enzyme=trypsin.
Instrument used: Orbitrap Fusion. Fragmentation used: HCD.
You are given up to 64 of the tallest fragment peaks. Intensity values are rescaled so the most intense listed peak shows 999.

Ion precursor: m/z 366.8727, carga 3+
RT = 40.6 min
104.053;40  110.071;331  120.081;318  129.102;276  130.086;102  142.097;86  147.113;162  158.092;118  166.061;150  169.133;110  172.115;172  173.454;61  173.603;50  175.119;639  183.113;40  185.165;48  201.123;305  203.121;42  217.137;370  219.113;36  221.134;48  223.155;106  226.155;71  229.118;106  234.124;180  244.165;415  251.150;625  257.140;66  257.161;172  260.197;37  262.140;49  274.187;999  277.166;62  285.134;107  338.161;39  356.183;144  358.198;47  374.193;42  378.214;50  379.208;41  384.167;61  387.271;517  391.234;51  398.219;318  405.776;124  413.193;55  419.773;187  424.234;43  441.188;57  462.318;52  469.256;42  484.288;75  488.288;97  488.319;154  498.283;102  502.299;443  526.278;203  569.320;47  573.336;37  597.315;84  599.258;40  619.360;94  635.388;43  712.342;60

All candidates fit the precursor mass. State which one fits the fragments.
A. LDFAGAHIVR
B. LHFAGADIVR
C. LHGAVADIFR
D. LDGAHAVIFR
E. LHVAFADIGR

Answer: B

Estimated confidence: secure, 99%
Assignments: {"imm(H)": 110.071, "imm(F)": 120.081, "y1-NH3": 158.092, "y1": 175.119, "internal DI-CO": 201.123, "internal FA": 219.113, "a2": 223.155, "internal DI": 229.118, "b2": 251.150, "internal HF-CO": 257.140, "y2-NH3": 257.161, "y2": 274.187, "internal HF": 285.134, "y3": 387.271, "b3": 398.219, "internal HFAG": 413.193, "b4": 469.256, "y4-H2O": 484.288, "a5": 498.283, "y4": 502.299, "b5": 526.278, "a6": 569.320, "y5": 573.336, "b6": 597.315, "b7": 712.342}